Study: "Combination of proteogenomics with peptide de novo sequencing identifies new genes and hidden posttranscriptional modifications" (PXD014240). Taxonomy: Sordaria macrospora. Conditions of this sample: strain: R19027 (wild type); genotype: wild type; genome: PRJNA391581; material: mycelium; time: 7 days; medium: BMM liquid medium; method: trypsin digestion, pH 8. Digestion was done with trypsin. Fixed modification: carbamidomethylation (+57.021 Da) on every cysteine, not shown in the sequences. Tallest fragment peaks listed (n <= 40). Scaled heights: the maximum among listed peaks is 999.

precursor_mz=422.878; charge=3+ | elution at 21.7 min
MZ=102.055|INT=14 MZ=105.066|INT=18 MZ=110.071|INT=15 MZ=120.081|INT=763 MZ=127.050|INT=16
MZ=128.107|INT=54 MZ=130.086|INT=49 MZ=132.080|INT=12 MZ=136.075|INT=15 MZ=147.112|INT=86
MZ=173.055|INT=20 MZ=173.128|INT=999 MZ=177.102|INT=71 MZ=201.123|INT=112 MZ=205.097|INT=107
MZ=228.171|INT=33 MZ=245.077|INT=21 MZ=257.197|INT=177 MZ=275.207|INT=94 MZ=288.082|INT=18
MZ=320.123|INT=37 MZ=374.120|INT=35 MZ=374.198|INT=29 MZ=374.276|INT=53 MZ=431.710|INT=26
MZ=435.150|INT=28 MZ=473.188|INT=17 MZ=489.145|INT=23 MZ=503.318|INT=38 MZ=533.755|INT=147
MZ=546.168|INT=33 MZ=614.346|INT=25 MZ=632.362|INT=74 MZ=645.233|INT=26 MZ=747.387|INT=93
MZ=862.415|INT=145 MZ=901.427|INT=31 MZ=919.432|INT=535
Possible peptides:
#1 SIFGDDEEVKK [confident]
PTMs: none
Formula: C55H87N13O21
Share of listed intensity explained: 95%
Bonds covered: 9 of 10
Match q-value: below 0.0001
Species: Sordaria macrospora
Order taken from the database: S1-I2
Peak identities: 147.112 [y1], 275.207 [y2], 374.276 [y3], 503.318 [y4], 632.362 [y5], 747.387 [y6], 374.198 [y6(2+)], 862.415 [y7], 431.710 [y7(2+)], 919.432 [y8], 533.755 [y9(2+)], 201.123 [b2], 130.086 [y1-NH3], 257.197 [y2-H2O], 614.346 [y5-H2O], 901.427 [y8-H2O], 173.128 [a2], 173.055 [internal GD], 177.102 [internal FG-CO], 205.097 [internal FG], 228.171 [internal VK], 245.077 [internal DE], 288.082 [internal GDD], 320.123 [internal FGD], 374.120 [internal DEE], 435.150 [internal FGDD], 473.188 [internal DEEV], 489.145 [internal DDEE], 102.055 [E immonium], 120.081 [F immonium]